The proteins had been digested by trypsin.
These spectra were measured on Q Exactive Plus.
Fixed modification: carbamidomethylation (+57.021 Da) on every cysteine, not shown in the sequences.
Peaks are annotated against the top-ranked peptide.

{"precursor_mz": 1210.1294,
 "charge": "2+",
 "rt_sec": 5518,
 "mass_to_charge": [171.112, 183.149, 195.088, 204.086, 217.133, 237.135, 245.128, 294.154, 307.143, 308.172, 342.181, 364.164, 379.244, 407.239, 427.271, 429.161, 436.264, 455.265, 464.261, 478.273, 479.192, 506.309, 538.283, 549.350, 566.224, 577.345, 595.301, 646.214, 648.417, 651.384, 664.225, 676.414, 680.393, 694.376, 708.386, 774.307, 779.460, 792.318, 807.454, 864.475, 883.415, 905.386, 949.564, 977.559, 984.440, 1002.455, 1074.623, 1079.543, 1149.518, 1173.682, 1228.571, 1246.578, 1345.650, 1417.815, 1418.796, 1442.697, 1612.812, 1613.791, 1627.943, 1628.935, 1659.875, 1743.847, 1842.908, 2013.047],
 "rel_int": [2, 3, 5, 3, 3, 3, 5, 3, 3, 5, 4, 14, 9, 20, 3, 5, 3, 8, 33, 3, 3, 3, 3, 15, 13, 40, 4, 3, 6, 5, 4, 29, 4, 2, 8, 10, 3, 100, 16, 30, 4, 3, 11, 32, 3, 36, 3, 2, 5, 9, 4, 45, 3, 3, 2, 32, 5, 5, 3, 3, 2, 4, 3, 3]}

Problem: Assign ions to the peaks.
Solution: 171.11 -> b2, 195.09 -> int. HG, 217.13 -> int. PF-CO, 237.14 -> int. VH, 245.13 -> int. PF, 294.15 -> int. VHG, 307.14 -> y2, 308.17 -> int. HGI, 342.18 -> int. PFP, 364.16 -> y3, 379.24 -> a4, 407.24 -> b4, 429.16 -> int. PESD, 436.26 -> a5, 455.27 -> int. PFPI, 464.26 -> b5, 479.19 -> y4, 549.35 -> a6, 566.22 -> y5, 577.35 -> b6, 646.21 -> int. PESDGC, 648.42 -> a7, 651.38 -> int. PVPFPI, 676.41 -> b7, 774.31 -> y7-H2O, 779.46 -> a8, 792.32 -> y7, 807.45 -> b8, 864.48 -> b9, 949.56 -> a10, 977.56 -> b10, 984.44 -> y9-H2O, 1002.46 -> y9, 1074.62 -> b11, 1149.52 -> y10, 1173.68 -> b12, 1228.57 -> y11-H2O, 1246.58 -> y11, 1345.65 -> y12, 1417.82 -> b14, 1442.70 -> y13, 1612.81 -> y15, 1627.94 -> b16, 1628.94 -> b16 M+1, 1743.85 -> y16, 1842.91 -> y17

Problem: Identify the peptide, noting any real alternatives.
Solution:
1) AVVHGIVMGIPVPFPIPESDGCK - 99%

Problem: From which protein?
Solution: NPC intracellular cholesterol transporter 2 (NPC2, A0AC11EG93), residues 105 to 127 (shared; other genes: 1).